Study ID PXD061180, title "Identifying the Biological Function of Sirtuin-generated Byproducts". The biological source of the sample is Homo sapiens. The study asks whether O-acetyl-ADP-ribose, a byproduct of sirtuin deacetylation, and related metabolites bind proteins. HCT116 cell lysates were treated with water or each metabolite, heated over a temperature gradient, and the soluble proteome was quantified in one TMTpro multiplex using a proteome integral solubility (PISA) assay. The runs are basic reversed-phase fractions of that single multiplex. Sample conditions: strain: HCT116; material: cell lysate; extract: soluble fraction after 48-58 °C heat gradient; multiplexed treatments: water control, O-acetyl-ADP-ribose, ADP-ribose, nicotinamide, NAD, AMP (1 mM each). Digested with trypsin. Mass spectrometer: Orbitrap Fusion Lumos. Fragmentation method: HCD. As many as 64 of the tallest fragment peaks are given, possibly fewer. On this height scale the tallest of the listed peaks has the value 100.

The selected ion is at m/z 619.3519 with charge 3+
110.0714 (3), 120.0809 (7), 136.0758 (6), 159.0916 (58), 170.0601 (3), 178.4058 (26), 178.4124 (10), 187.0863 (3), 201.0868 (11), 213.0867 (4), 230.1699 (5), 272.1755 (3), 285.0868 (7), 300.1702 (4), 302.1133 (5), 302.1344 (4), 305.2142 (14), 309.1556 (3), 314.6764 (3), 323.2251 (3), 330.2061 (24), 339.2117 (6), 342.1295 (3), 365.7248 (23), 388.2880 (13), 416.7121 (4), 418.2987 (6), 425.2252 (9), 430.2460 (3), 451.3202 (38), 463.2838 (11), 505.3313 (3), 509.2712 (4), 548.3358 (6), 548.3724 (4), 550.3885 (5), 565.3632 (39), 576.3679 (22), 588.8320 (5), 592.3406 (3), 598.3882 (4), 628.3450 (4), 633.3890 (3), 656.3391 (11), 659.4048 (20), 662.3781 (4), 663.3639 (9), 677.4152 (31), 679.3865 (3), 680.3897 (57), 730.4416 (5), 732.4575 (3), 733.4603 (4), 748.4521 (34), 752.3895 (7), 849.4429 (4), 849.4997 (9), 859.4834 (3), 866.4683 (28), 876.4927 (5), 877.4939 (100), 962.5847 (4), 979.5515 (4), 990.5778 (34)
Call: [TMTpro]-GTLTAELWDNK[TMTpro] 0.99
Modified residues: a TMTpro tag on the N-terminus and a TMTpro tag on K11
Chemical formula: C71[13C]14H136N16[15N]4O25
Error: +0.1 ppm
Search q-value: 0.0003
Cleavage: one end was not made by the enzyme
Residues whose order the peaks leave open: G1-T2
Peak labels: 877.49 is b(6) | 159.09 is imm. W | 680.39 is y(3) | 565.36 is y(2) | 451.32 is y(1) | 748.45 is b(5) | 990.58 is b(7) | 677.42 is b(4) | 866.47 is y(4) | 576.37 is b(3) | 659.40 is b(4)-H2O | 305.21 is intact tag | 463.28 is b(2) | 201.09 is AE internal | 425.23 is y(4)-NH3^2 | 663.36 is y(3)-NH3 | 849.50 is a(6) | 548.34 is y(2)-NH3 | 730.44 is b(5)-H2O | 302.11 is WD internal | 662.38 is y(3)-H2O | 548.37 is a(3) | 302.13 is TAE internal | 849.44 is y(4)-NH3 | 962.58 is a(7) | 300.17 is LW internal | 979.55 is y(5) | 859.48 is b(6)-H2O | 272.18 is LW-CO internal